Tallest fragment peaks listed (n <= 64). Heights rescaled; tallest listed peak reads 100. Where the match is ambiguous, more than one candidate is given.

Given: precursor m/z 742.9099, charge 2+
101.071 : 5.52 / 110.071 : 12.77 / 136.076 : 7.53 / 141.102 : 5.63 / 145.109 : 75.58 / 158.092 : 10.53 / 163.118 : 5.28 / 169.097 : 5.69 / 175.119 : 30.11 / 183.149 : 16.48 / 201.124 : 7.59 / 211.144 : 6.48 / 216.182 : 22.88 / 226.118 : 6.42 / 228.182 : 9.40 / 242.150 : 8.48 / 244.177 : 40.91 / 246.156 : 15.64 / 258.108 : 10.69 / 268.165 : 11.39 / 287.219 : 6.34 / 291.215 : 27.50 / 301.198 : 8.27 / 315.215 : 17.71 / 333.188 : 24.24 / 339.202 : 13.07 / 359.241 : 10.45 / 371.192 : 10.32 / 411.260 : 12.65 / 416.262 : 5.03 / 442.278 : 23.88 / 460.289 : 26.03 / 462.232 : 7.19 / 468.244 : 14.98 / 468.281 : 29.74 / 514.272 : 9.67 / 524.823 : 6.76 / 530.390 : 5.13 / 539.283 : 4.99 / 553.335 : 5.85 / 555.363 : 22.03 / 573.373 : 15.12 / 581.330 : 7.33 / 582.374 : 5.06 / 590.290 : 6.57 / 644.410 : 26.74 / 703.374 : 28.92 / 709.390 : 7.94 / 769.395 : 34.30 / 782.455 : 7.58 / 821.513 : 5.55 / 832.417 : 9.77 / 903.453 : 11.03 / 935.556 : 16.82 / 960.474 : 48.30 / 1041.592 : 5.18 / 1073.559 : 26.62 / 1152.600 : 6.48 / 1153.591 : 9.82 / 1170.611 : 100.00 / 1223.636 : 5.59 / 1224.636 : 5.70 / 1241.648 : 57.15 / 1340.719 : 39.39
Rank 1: (itraq4)-VAPLGAELQESAR [99%]
Mods: an iTRAQ 4-plex tag on the N-terminus
Elemental formula: C61[13C]3H109N18[15N]O21
Intensity explained: 64%
Source protein: Apolipoprotein A-I (Apoa1, Q00623)
Organism: Mus musculus
Peak assignments:
101.071 : 5.52 <imm(Q)> / 110.071 : 12.77 <n/a> / 136.076 : 7.53 <n/a> / 141.102 : 5.63 <internal AP-28> / 145.109 : 75.58 <cleaved tag> / 158.092 : 10.53 <y1-17> / 163.118 : 5.28 <n/a> / 169.097 : 5.69 <internal AP> / 175.119 : 30.11 <y1> / 183.149 : 16.48 <internal PL-28> / 201.124 : 7.59 <n/a> / 211.144 : 6.48 <internal PL> / 216.182 : 22.88 <a1> / 226.118 : 6.42 <n/a> / 228.182 : 9.40 <n/a> / 242.150 : 8.48 <internal LQ> / 244.177 : 40.91 <b1> / 246.156 : 15.64 <y2> / 258.108 : 10.69 <internal QE> / 268.165 : 11.39 <internal PLG> / 287.219 : 6.34 <a2> / 291.215 : 27.50 <n/a> / 301.198 : 8.27 <n/a> / 315.215 : 17.71 <b2> / 333.188 : 24.24 <y3> / 339.202 : 13.07 <internal APLG> / 359.241 : 10.45 <n/a> / 371.192 : 10.32 <internal ELQ> / 411.260 : 12.65 <n/a> / 416.262 : 5.03 <n/a> / 442.278 : 23.88 <n/a> / 460.289 : 26.03 <n/a> / 462.232 : 7.19 <y4> / 468.244 : 14.98 <internal PLGAE> / 468.281 : 29.74 <n/a> / 514.272 : 9.67 <n/a> / 524.823 : 6.76 <n/a> / 530.390 : 5.13 <n/a> / 539.283 : 4.99 <n/a> / 553.335 : 5.85 <n/a> / 555.363 : 22.03 <n/a> / 573.373 : 15.12 <n/a> / 581.330 : 7.33 <internal PLGAEL> / 582.374 : 5.06 <b5> / 590.290 : 6.57 <y5> / 644.410 : 26.74 <n/a> / 703.374 : 28.92 <y6> / 709.390 : 7.94 <n/a> / 769.395 : 34.30 <n/a> / 782.455 : 7.58 <b7> / 821.513 : 5.55 <n/a> / 832.417 : 9.77 <y7> / 903.453 : 11.03 <y8> / 935.556 : 16.82 <n/a> / 960.474 : 48.30 <y9> / 1041.592 : 5.18 <n/a> / 1073.559 : 26.62 <y10> / 1152.600 : 6.48 <y11-18> / 1153.591 : 9.82 <y11-17> / 1170.611 : 100.00 <y11> / 1223.636 : 5.59 <y12-18> / 1224.636 : 5.70 <y12-18 M+1> / 1241.648 : 57.15 <y12> / 1340.719 : 39.39 <n/a>

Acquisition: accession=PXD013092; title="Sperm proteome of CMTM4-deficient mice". The sample was prepared from Mus musculus. Recorded for this sample: material: sperm; itraq mix: Cmtm4 knockout and wild type. Protease for the digest: trypsin. Instrument for these spectra: Q Exactive.